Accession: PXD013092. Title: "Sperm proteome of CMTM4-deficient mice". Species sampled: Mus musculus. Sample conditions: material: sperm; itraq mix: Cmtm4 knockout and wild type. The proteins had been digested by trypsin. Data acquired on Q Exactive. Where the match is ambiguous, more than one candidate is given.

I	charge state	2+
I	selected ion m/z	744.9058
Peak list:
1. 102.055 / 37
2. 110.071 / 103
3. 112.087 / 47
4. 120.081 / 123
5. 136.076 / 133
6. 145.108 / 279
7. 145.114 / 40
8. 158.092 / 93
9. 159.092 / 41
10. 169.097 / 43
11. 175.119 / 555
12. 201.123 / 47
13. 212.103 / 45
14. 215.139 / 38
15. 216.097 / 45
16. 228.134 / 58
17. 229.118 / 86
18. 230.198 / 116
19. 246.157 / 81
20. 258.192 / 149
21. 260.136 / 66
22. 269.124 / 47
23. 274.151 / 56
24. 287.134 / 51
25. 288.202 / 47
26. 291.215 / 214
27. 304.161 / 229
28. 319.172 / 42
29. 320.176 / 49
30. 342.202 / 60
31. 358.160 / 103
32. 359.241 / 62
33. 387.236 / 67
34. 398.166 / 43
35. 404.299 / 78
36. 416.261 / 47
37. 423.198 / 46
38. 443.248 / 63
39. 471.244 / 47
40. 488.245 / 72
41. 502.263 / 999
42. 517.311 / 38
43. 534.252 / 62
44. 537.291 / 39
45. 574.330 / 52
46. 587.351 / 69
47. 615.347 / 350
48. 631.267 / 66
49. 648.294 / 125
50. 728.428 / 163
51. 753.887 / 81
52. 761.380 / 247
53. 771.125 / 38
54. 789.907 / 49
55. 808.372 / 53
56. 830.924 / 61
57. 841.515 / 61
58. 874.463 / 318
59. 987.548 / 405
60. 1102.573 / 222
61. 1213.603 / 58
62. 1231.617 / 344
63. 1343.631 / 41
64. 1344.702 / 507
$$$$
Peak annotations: 175.119: y1, 304.161: y2, 534.252: y4, 648.294: y5, 761.380: y6, 874.463: y7, 987.548: y8, 1102.573: y9, 1231.617: y10, 258.192: b1, 387.236: b2, 502.263: b3, 615.347: b4, 728.428: b5, 841.515: b6, 158.092: y1-NH3, 287.134: y2-NH3, 631.267: y5-NH3, 1213.603: y10-H2O, 230.198: a1, 359.241: a2, 587.351: a4, 201.123: DI-CO internal, 216.097: NT internal, 228.134: LN internal, 229.118: DI internal, 342.202: DII internal, 358.160: EDI internal, 471.244: EDII internal, 102.055: imm. E, 112.087: imm. R-NH3, 145.108: tag ion
Best hit: (itraq4)-LEDIILNTEER, 0.99
Modifications: an iTRAQ 4-plex tag on the N-terminus
Chemical formula: C61[13C]3H109N16[15N]O23
Monoisotopic mass: 1487.7953 Da
Matched intensity: 69%
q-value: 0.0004
Protein: Cilia- and flagella-associated protein 91 (Cfap91, Q8BRC6)
Organism: Mus musculus
Stretches of unproven order: T8-E9